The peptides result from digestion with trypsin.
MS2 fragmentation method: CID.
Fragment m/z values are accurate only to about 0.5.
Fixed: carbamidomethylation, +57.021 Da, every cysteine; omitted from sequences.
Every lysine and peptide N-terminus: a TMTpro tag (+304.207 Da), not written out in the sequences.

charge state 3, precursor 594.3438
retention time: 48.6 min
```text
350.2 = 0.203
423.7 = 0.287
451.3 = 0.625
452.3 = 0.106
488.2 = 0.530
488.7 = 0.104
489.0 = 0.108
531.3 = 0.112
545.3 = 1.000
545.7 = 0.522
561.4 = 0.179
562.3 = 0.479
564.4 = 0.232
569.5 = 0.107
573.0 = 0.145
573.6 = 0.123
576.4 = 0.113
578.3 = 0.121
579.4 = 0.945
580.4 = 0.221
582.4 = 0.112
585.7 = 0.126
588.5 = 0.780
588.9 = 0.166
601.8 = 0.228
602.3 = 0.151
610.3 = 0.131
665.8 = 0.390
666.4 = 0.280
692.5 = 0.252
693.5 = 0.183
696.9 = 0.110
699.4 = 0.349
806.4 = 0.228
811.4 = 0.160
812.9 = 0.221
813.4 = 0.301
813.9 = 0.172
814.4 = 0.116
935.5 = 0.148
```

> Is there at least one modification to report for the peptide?
Negative.

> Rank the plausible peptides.
SLGHFENLQK
Confidence: 0.99

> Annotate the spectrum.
{"y1 +K": 451.3, "y2 +Q": 579.4, "y3 +L": 692.5, "y4 +N": 806.4, "y5 +E": 935.5, "y7++ +HF": 610.3, "b3 +SLG": 562.3, "b4 +H": 699.4, "b4++": 350.2, "b5++ +F": 423.7, "b6++ +E": 488.2, "b7++ +N": 545.3, "b9++ +LQ": 665.8, "y2-H2O": 561.4, "parent-H2O+++": 588.5, "y1 isotope": 452.3, "y2 isotope": 580.4}

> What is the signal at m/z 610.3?
m/z: 610.3 | Ion: y7++ | Description: the last 7 residues (HFENLQK), charge 2+